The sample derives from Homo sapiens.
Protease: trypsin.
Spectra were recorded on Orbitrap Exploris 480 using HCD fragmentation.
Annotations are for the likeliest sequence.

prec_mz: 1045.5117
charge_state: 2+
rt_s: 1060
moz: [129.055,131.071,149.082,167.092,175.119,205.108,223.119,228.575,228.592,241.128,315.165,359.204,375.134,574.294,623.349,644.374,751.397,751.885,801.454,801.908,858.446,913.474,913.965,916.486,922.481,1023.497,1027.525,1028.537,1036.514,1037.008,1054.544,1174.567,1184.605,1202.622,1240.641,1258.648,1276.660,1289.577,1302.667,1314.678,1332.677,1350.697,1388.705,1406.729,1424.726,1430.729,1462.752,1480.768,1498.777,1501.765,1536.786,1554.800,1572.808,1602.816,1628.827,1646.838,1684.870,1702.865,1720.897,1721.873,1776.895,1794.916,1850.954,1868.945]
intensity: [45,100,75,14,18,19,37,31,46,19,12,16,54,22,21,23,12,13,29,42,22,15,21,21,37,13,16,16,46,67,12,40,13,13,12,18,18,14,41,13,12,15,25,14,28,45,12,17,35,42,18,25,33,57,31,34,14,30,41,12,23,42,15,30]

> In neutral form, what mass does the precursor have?
By the relation M = (m/z − 1.00728) × 2, M is 2089.009 Da.

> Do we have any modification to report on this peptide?
Nope.

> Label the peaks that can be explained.
175.119: y1 | 315.165: VGGT internal | 359.204: y3 | 375.134: b3 | 574.294: y6 | 801.454: y8 | 801.908: y15(2+) | 858.446: y16(2+) | 913.474: y17-H2O(2+) | 913.965: y17-NH3(2+) | 916.486: y9 | 922.481: y17(2+) | 1027.525: y10-H2O | 1028.537: y10-H2O M+1 | 1036.514: p-H2O(2+) | 1037.008: p-NH3(2+) | 1174.567: y11 | 1289.577: b11 | 1302.667: y12 | 1430.729: y13 | 1501.765: y14 | 1602.816: y15

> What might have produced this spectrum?
1. MDQITAQKEEDKVGGTPSR, 99%